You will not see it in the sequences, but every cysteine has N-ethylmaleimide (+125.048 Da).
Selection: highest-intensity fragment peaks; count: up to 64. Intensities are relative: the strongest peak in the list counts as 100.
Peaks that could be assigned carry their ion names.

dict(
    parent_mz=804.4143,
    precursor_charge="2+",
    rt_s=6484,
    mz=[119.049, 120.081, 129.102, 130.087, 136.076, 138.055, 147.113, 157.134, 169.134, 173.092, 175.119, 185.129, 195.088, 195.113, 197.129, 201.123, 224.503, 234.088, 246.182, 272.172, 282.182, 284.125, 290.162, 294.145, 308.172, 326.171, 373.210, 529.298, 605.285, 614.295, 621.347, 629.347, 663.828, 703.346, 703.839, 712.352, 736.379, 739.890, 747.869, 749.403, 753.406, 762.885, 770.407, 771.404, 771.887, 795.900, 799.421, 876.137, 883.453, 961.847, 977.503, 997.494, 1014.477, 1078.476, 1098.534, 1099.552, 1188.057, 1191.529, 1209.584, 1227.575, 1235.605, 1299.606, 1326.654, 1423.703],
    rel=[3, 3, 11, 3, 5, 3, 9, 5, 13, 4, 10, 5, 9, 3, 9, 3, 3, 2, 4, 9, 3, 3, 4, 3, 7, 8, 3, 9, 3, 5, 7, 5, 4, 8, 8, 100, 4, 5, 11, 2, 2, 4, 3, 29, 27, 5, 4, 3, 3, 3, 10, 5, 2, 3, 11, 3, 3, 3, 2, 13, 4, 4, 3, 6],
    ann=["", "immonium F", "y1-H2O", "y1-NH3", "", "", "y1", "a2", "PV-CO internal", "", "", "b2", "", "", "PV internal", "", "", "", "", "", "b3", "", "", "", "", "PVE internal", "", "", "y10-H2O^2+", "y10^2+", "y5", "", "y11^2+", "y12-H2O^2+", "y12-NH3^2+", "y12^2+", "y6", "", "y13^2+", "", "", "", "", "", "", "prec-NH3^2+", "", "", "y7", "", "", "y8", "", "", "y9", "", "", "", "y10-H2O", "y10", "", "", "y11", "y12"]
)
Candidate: LAPVETNFDGNFRK (near certain)
Theoretical neutral mass: 1606.8104 Da | Share of listed intensity explained: 56% | Cleavages seen: 10 of 13 | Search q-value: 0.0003 | Protein match: Carboxypeptidase D (svr, P42787) | Protein positions: 416-429

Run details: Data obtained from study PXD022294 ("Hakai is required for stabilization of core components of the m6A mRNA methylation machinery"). Taxon: Drosophila melanogaster. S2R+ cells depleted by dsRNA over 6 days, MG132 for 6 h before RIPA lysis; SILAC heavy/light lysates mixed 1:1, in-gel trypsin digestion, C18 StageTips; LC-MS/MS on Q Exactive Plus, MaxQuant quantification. Recorded for this sample: strain: S2R+; material: cells; genotype: control knockdown (lacZ dsRNA). Cleavage enzyme: trypsin. Setup: Q Exactive Plus, HCD.